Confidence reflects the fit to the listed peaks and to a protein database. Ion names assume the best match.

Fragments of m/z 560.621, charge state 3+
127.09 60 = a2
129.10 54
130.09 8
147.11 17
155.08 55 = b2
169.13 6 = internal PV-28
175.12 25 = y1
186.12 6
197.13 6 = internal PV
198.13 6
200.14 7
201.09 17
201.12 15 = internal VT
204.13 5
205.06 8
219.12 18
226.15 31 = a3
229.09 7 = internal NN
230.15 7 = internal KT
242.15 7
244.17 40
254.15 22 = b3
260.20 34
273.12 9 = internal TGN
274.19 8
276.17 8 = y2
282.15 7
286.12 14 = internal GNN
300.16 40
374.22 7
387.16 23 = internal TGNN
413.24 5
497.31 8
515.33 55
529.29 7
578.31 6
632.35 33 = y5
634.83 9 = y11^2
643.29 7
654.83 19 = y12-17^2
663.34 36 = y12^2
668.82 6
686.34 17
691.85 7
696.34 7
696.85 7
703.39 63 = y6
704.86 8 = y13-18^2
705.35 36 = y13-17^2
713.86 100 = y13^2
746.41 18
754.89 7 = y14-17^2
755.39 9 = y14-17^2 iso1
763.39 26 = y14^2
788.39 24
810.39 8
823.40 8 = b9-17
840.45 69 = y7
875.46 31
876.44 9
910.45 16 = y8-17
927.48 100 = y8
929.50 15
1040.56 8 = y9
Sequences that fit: {"GPVTGNNISHANNKTR": "confident, 99%"}
Modified residues: none | Monoisotopic mass: 1678.8499 Da | Matched intensity: 62% | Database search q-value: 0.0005 | Order not shown by the fragments: G1-P2, N12-K14

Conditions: Cleavage enzyme: trypsin. Mass spectrometer Q Exactive HF, fragmentation HCD.